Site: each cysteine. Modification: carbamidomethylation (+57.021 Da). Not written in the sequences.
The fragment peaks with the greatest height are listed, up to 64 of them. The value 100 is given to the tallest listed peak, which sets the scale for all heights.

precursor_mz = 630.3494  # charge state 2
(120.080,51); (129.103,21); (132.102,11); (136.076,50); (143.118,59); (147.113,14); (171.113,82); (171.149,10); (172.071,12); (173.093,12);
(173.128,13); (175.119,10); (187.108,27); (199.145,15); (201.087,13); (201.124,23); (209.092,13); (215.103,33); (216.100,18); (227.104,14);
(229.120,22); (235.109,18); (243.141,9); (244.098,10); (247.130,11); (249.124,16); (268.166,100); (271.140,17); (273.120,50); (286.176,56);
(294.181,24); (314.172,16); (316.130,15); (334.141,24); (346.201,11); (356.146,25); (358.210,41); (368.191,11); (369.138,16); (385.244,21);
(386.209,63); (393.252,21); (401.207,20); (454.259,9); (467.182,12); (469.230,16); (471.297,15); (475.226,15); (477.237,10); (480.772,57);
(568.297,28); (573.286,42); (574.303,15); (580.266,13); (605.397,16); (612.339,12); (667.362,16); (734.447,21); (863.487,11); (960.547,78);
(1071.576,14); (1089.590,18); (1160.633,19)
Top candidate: VAEPEEIVVFK
How sure: confident
Theoretical neutral mass: 1258.6809 Da; Share of listed intensity explained: 37%; Backbone bonds with an ion: 9 of 10; Specificity: one end was not made by the enzyme; Order taken from the database: I7-V8
Explained peaks:
immonium F	120.08
y1-H2O	129.10
a2	143.12
y1	147.11
b2	171.11
y2	294.18
int. EPE	356.15
y3	393.25
int. PEEI	469.23
y8^2	480.77
int. PEEIV	568.30
y5	605.40
y6	734.45
y7	863.49
y8	960.55
y9-H2O	1071.58
y9	1089.59
y10	1160.63

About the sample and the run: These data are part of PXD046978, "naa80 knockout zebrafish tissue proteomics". Sample organism: Danio rerio. Tissue lysis in NP-40 buffer, reduction/alkylation, protein aggregation capture on magnetic beads, trypsin/LysC digestion, C18 desalting; nanoLC 50 cm C18, 195 min gradient, Orbitrap Exploris 480 DDA Top15 HCD. Experimental condition: material: gut; genotype: wild type. Digestion of the proteins employed trypsin. Spectra were recorded on Orbitrap Exploris 480 using HCD fragmentation.